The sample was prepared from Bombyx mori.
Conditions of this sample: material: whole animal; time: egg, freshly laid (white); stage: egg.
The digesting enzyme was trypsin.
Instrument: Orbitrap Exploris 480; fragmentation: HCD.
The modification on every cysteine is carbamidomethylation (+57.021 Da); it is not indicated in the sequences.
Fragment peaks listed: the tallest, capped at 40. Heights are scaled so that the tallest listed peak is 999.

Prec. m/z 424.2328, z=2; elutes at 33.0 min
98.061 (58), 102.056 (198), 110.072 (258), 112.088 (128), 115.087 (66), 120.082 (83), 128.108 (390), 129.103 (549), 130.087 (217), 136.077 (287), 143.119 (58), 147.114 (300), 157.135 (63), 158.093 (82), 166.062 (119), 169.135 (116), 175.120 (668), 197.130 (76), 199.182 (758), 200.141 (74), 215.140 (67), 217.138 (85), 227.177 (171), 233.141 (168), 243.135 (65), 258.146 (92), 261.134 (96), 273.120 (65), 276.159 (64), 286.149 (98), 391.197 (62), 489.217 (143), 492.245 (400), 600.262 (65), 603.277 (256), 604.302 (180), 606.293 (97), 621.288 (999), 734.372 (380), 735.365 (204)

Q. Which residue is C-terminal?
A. Residue: arginine (R).

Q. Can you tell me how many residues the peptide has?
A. The peptide is 7 residues long.

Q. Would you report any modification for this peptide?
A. None.

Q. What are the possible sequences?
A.
1) LLETTDR (99%)

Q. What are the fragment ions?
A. [(102.056, "imm E"), (112.088, "imm R-NH3"), (158.093, "y1-NH3"), (175.120, "y1"), (199.182, "a2"), (215.140, "internal LE-CO"), (227.177, "b2"), (243.135, "internal LE"), (273.120, "y2-NH3"), (391.197, "y3"), (492.245, "y4"), (603.277, "y5-H2O"), (621.288, "y5"), (734.372, "y6")]

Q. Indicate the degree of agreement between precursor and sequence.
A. That is an error of +7.5 ppm, since the calculated m/z is 424.2296.

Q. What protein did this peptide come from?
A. Importin N-terminal domain-containing protein (A0A8R2R6G2), residues 515 to 521; the same sequence is also encoded elsewhere (other genes: 1).

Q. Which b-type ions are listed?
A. b2.